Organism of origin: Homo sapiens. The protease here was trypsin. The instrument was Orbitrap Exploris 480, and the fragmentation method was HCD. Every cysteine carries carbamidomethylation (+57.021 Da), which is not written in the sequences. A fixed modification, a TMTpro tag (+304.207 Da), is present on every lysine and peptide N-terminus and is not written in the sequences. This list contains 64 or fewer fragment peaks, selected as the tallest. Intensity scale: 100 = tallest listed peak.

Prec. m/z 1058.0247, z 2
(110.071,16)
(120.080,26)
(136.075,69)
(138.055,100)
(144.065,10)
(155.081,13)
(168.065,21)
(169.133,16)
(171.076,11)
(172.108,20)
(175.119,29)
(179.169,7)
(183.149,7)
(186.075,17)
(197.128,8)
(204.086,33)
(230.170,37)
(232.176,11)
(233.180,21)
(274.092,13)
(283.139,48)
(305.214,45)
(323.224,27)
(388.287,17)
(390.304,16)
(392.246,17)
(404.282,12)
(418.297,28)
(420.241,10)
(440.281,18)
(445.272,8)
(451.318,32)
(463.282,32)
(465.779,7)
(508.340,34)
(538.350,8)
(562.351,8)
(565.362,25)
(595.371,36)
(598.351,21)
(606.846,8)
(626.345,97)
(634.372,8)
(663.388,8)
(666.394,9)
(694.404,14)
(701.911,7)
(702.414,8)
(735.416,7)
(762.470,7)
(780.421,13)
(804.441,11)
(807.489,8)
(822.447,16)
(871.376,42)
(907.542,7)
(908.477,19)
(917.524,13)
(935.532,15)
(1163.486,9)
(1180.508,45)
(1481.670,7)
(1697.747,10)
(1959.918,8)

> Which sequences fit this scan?
1. ISETSLPPDMYECLR (0.99)

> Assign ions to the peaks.
  136.075 Imm-Y
  175.119 y1
  305.214 whole tag
  390.304 a1
  418.297 b1
  634.372 b3
  735.416 b4
  804.441 b5-H2O
  822.447 b5
  871.376 y6
  907.542 a6
  917.524 b6-H2O
  935.532 b6
  1163.486 y9-NH3
  1180.508 y9
  1481.670 y12
  1697.747 y14

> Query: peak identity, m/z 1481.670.
Ion y12 is the peak at m/z 1481.670: the last 12 residues (TSLPPDMYECLR), charge 1+.

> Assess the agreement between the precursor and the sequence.
Taking 1058.0247 as the calculated m/z, the error equals 0.0 ppm.

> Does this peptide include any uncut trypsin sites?
None present.